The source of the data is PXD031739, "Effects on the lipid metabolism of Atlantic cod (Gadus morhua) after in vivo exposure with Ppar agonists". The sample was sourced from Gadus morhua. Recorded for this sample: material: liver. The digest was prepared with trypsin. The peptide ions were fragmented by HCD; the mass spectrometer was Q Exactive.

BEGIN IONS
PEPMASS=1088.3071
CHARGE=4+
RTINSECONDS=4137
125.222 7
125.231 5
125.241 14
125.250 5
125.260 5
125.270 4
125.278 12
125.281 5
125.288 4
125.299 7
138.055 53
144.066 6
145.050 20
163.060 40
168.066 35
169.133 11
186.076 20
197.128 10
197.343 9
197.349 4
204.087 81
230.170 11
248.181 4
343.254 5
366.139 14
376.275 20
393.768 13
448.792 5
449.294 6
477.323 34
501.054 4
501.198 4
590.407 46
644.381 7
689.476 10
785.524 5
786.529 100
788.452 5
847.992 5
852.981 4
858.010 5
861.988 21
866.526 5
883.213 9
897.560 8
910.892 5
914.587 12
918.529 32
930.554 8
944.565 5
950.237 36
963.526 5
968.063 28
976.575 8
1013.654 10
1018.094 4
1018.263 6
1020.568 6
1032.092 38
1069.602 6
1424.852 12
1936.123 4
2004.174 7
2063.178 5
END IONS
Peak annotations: nothing assigned
Call: no peptide assigned
Measured neutral mass: 4349.199 Da